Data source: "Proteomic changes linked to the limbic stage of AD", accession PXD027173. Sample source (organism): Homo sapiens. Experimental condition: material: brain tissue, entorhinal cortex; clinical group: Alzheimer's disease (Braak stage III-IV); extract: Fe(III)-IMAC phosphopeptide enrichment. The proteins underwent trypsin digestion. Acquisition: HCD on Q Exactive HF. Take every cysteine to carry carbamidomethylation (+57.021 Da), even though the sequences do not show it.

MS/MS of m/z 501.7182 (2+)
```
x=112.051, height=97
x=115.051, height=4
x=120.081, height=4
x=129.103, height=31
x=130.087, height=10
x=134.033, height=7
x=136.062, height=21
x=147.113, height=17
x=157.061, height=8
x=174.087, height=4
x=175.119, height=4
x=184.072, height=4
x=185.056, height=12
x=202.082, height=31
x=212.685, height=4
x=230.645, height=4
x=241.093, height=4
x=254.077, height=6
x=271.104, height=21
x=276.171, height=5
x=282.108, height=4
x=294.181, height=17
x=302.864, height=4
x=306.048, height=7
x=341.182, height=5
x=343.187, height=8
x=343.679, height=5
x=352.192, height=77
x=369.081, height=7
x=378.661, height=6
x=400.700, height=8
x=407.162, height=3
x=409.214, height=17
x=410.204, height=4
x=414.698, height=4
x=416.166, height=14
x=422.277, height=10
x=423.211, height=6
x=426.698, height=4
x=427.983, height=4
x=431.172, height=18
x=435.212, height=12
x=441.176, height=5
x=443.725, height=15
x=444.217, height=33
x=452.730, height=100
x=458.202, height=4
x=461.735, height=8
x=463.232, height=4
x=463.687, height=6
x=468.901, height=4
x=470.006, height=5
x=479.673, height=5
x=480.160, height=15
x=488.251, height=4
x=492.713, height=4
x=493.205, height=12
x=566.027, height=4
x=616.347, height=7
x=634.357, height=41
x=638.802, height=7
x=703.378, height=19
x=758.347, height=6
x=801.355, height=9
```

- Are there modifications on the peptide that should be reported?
  Yes, as follows: phosphorylation on S3.

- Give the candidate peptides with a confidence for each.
  1. SNS(+79.97)PDKFK	confident

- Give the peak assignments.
  parent-H3PO4++ = 452.730, y_6-H3PO4++ = 352.192, y_5+ = 634.357, y_1-H2O+ = 129.103, b_2+ = 202.082, b_3-H3PO4+ = 271.104, y_6-H3PO4+ = 703.378, y_2+ = 294.181, y_7-H3PO4++ = 409.214, y_1+ = 147.113, b_2-NH3+ = 185.056, parent-NH3++ = 493.205, y_1-NH3+ = 130.087, y_3+ = 422.277, y_6+ = 801.355, b_3+ = 369.081, y_5-H2O+ = 616.347, b_7-H3PO4+ = 758.347, internal-PDK = 341.182, y_2-H2O+ = 276.171, b_2-H2O+ = 184.072, parent-H2O++ = 492.713, internal-PDKF = 488.251, a_2+ = 174.087, immonium F = 120.081, y_7++ = 458.202

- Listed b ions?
  b2 and b3.

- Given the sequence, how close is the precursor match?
  From the calculated m/z, 501.7182, an error of -0.1 ppm follows.